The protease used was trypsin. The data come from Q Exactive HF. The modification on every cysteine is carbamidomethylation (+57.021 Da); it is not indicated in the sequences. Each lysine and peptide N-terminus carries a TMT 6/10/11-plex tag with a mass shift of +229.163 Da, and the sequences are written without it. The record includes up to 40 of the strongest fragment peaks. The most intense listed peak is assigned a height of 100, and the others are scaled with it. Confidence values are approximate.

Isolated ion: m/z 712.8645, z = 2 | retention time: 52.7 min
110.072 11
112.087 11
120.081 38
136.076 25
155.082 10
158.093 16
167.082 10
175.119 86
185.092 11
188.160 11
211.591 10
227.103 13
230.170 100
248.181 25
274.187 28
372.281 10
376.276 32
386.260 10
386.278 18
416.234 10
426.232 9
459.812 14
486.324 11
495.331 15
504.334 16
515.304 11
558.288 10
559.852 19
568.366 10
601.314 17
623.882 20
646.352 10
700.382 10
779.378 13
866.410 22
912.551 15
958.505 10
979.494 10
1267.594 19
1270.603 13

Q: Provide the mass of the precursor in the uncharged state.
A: 1423.714 Da, from (m/z − 1.00728) × 2.

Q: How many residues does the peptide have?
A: Its length is 11 residues.

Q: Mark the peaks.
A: 175.12 -> y1 +R, 646.35 -> y6, 416.23 -> b2 +GE, 779.38 -> b5 +SFE, 866.41 -> b6 +S, 979.49 -> b7 +L, 158.09 -> y1-NH3, 112.09 -> immonium R-NH3, 120.08 -> immonium F, 230.17 -> cleaved tag

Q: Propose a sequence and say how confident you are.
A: GESFESLVGDR
Certainty: 0.99
Alternative assignments: none

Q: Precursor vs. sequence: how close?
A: Theoretical m/z 712.8646; mass error -0.1 ppm.

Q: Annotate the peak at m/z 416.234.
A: The annotation at m/z 416.234 is b2, which stands for the first 2 residues (GE), charge 1+.

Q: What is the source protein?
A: Inner membrane protein-like (Synpcc7942_1617, Q31MS2), residues 188 to 198.

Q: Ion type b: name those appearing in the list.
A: b2, b5, b6 and b7.